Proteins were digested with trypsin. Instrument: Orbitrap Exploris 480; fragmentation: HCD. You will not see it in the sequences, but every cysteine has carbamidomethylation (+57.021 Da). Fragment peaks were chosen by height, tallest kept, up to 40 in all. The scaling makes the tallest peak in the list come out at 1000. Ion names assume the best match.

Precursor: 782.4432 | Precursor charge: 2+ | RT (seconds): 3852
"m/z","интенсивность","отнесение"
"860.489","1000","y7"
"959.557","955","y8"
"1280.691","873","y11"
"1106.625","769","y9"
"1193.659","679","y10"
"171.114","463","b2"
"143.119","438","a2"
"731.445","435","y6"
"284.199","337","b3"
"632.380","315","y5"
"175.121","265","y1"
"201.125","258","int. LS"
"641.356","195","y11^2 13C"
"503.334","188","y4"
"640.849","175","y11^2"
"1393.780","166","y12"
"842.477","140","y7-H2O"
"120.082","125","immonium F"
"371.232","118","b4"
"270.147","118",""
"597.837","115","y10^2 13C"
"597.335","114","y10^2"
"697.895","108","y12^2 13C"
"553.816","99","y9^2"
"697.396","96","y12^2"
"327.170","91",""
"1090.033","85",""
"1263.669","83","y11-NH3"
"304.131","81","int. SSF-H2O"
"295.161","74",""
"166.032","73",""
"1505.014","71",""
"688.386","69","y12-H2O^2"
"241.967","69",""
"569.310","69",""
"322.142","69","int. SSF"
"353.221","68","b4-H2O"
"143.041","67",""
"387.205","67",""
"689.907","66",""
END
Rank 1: GLLSSFVEVESIKR
Assignment confidence: very strong
PTMs: none; Calculated monoisotopic mass: 1562.8668 Da; Error: +3.2 ppm